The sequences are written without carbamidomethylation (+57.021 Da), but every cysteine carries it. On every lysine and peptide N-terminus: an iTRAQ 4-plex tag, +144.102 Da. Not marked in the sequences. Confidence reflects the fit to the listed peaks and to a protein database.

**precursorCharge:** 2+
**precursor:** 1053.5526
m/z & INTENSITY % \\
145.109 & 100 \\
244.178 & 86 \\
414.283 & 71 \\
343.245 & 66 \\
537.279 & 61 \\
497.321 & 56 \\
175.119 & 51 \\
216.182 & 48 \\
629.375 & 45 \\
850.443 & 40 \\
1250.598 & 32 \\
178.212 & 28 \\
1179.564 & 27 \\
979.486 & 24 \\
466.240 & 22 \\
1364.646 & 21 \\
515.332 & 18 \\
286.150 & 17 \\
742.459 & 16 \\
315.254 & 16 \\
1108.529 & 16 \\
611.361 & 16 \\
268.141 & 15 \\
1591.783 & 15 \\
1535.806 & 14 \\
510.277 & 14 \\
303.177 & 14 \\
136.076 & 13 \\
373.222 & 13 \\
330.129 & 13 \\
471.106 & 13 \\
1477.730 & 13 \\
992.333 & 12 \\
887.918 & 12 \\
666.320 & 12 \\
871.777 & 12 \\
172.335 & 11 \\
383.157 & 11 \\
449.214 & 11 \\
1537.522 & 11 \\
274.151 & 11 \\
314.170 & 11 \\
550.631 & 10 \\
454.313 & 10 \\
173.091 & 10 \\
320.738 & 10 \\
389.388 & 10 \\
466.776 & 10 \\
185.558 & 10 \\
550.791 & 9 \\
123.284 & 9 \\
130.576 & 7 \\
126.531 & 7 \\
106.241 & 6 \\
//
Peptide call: VVATNLNAAEEALEAYQR
Estimated confidence: high, 99%
Other possibilities: none
PTMs: only the fixed ones; Monoisotopic mass: 2105.0875 Da; Precursor error: +1.5 ppm; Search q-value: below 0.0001; Source protein: Cilia- and flagella-associated protein 44 (Cfap44, E9Q5M6); Protein positions: 1578-1595; Organism: Mus musculus; Measured neutral mass: 2105.091 Da; Residues whose order the peaks leave open: A12-L13
What each peak is: {"136.076": "imm Y", "145.109": "whole tag", "173.091": "int. AT", "175.119": "y1", "216.182": "a1", "244.178": "b1", "286.150": "y2-NH3", "303.177": "y2", "314.170": "int. EAL", "315.254": "a2", "330.129": "int. AEE", "343.245": "b2", "414.283": "b3", "449.214": "y3-NH3", "466.240": "y3", "497.321": "b4-H2O", "515.332": "b4", "537.279": "y4", "611.361": "b5-H2O", "629.375": "b5", "666.320": "y5", "742.459": "b6", "850.443": "y7", "979.486": "y8", "1108.529": "y9", "1179.564": "y10", "1250.598": "y11", "1364.646": "y12", "1477.730": "y13", "1591.783": "y14"}

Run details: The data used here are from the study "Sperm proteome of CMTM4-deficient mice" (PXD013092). Source organism: Mus musculus. The sample: material: sperm; itraq mix: Cmtm4 knockout and wild type. Proteins were subjected to digestion with trypsin. Tandem mass spectra were obtained on Q Exactive.